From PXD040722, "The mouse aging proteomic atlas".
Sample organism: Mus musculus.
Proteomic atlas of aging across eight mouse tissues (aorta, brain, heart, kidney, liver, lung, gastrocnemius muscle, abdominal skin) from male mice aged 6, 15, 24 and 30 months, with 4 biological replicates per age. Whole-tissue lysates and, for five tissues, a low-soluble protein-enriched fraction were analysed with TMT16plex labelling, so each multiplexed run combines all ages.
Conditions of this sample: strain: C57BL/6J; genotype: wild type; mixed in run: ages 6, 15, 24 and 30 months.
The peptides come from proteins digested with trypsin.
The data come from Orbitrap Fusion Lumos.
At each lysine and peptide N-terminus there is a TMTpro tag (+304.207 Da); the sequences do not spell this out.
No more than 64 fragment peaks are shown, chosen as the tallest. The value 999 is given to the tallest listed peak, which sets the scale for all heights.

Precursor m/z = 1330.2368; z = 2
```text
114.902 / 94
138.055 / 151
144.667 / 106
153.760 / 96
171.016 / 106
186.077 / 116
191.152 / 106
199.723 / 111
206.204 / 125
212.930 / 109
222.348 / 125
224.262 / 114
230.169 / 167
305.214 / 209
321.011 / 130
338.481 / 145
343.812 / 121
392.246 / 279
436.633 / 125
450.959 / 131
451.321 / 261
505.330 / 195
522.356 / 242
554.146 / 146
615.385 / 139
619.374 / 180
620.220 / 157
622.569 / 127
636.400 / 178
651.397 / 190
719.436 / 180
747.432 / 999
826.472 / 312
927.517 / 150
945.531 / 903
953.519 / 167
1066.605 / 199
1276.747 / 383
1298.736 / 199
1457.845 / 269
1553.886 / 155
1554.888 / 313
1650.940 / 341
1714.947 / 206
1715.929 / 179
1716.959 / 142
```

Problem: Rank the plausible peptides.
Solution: SLNQPTPPPM(+15.99)PILSQSEAK
Probability correct: 99%

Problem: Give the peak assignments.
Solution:
ion	m/z
cleaved tag	305.214
b1	392.246
y1	451.321
b2	505.330
y2	522.356
b3	619.374
y3	651.397
a4	719.436
b4	747.432
b5-H2O	826.472
b6-H2O	927.517
b6	945.531
y6	953.519
y7	1066.605
y9	1276.747
y12-CH4SO	1553.886
y13-CH4SO	1650.940
y13	1714.947

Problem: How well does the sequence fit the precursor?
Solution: Compared with the calculated m/z (1330.2347), the error amounts to +1.6 ppm.

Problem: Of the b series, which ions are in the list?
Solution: b1, b2, b3, b4 and b6.

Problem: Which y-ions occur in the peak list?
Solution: y1, y2, y3, y6, y7, y9 and y13.